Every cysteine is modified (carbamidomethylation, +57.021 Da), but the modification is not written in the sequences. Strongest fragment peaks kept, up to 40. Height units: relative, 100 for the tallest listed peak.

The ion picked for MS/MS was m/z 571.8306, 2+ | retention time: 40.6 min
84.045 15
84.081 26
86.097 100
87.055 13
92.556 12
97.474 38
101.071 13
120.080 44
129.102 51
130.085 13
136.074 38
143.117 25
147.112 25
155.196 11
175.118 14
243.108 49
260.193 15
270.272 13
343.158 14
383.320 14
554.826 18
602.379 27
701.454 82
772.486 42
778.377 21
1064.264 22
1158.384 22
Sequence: GANQAVASALLK (secure)
Precursor error: +1.0 ppm | Backbone bonds with an ion: 6 of 11 | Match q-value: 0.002 | Protein match: Ribokinase (GSPATT00018377001, A0DM92) | Measured neutral mass: 1141.647 Da | Stretches of unproven order: G1-N3, A7-L10
Fragment matches: Imm-L/I (86.097), y7 (701.454), y1-H2O (129.102), b3 (243.108), y8 (772.486), y6 (602.379), Imm-K-NH3 (84.081), y1 (147.112), Imm-Q-NH3 (84.045), y2 (260.193), a2 (101.071), Imm-N (87.055), y1-NH3 (130.085)

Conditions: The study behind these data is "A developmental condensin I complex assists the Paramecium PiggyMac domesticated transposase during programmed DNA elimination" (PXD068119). The sample originates from Paramecium tetraurelia. Proteins were cut into peptides with trypsin. These spectra were measured on timsTOF Pro 2.